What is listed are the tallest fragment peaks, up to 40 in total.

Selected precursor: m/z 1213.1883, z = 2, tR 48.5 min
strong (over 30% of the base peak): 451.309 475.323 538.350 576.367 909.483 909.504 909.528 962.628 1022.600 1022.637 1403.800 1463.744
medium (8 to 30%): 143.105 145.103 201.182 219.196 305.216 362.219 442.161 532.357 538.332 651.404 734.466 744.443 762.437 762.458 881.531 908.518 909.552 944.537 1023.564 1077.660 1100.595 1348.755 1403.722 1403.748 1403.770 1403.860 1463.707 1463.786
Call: [iTRAQ8plex]-GLTWFIPNDDPTLISK[iTRAQ8plex] (confidence 99%)
Modified residues: an iTRAQ 8-plex tag on the N-terminus and an iTRAQ 8-plex tag on K16; Chemical formula: C99[13C]14H177N25[15N]2O31; Calculated monoisotopic mass: 2424.3514 Da; Error: +4.4 ppm; Explained intensity: 43%; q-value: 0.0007; Precursor neutral mass: 2424.362 Da; Stretches of unproven order: G1-L2, P7-D9, P11-I14, S15-K16
Marked peaks:
538.350 y2
962.628 y6
1077.660 y7
1403.770 y10
475.323 b2
576.367 b3
762.437 b4
909.504 b5
1022.600 b6
1463.744 b10
1023.564 y15-18(2+)
744.443 b4-18

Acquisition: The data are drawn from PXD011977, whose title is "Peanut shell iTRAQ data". In terms of species, the sample is from Arachis hypogaea. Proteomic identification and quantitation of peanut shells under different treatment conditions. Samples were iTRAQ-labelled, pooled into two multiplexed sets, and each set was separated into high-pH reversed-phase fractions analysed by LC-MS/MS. Sample conditions: run type: fraction series; material: shell; extract: high-pH reversed-phase peptide fraction; itraq channels: mixed treatment conditions. The peptides result from digestion with trypsin. MS instrument: TripleTOF 5600.